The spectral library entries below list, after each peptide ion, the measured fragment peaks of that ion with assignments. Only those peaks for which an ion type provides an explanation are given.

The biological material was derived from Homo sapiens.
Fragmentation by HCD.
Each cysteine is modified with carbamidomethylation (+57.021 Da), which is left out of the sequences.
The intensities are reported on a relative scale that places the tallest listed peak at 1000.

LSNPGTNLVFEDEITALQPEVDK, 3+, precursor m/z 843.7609
[120.0806]=134 "imm F"
[129.1020]=41 "y1-H2O+"
[147.1123]=49 "y1+"
[173.0916]=46 "internal-TA"
[187.1435]=39 "internal-IT-CO"
[197.1277]=57 "internal-IT-H2O"
[201.1234]=31 "b2+"
[215.1383]=54 "internal-IT"
[227.0666]=36 "internal-ED-H2O"
[227.1018]=112 "internal-PE"
[242.1492]=67 "internal-LQ"
[245.0760]=129 "internal-ED"
[262.1387]=142 "y2+"
[277.1173]=79 "internal-FE"
[297.1541]=39 "b3-H2O+"
[315.1654]=58 "b3+"
[326.1700]=111 "internal-PEV"
[361.2071]=118 "y3+"
[370.1693]=37 "internal-NPGT"
[374.1175]=56 "internal-EDE"
[392.1439]=133 "internal-FED"
[441.1957]=160 "internal-PEVD"
[483.2543]=73 "internal-PGTNL"
[490.2487]=33 "y4+"
[521.1858]=99 "internal-FEDE"
[569.2971]=52 "y5-H2O+"
[582.3263]=67 "internal-PGTNLV"
[587.3018]=1000 "y5+"
[666.3226]=35 "b7-H2O+"
[667.3045]=52 "b7-NH3+"
[684.3284]=64 "b7+"
[697.3496]=148 "y6-H2O+"
[698.3348]=300 "y6-NH3+"
[715.3595]=167 "y6+"
[780.3853]=86 "b8-NH3+"
[797.4135]=132 "b8+"
[828.4429]=391 "y7+"
[878.4705]=68 "b9-H2O+"
[879.4579]=147 "b9-NH3+"
[896.4811]=245 "b9+"
[899.4802]=330 "y8+"
[1000.5276]=607 "y9+"
[1026.5259]=43 "b10-NH3+"
[1043.5474]=66 "b10+"
[1113.6133]=122 "y10+"
[1287.6133]=52 "b12+"
[1399.6393]=43 "b13-NH3+"
[1416.6608]=121 "b13+"
Confidence in the match: firm, 99%

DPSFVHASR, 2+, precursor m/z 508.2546
[110.0723]=111 "imm H"
[120.0817]=135 "imm F"
[158.0932]=44 "y1-NH3+"
[175.1199]=217 "y1+"
[185.0931]=387 "a2+"
[195.0774]=86 "b2-H2O+"
[207.1140]=130 "internal-SF-CO"
[209.1050]=133 "internal-HA"
[213.0882]=148 "b2+"
[235.1086]=78 "internal-SF"
[235.6283]=201 "y4++"
[237.1361]=97 "internal-VH"
[262.1527]=122 "y2+"
[282.1100]=461 "b3-H2O+"
[285.1632]=91 "y5++"
[300.1208]=206 "b3+"
[308.1737]=59 "internal-VHA"
[314.1511]=145 "internal-PSF-H2O"
[316.1649]=50 "y3-NH3+"
[332.1622]=124 "internal-PSF"
[333.1904]=377 "y3+"
[358.6975]=83 "y6++"
[384.2054]=56 "internal-FVH"
[393.2078]=95 "y7-H2O++"
[402.2146]=127 "y7++"
[429.1782]=110 "b4-H2O+"
[431.2293]=33 "internal-PSFV"
[447.1866]=34 "b4+"
[450.7404]=250 "y8++"
[452.2391]=39 "y4-H2O+"
[453.2235]=100 "y4-NH3+"
[470.2496]=1000 "y4+"
[546.2586]=38 "b5+"
[552.2964]=49 "y5-NH3+"
[569.3187]=826 "y5+"
[716.3876]=710 "y6+"
[785.4074]=88 "y7-H2O+"
[803.4203]=715 "y7+"
Confidence in the match: firm, 99%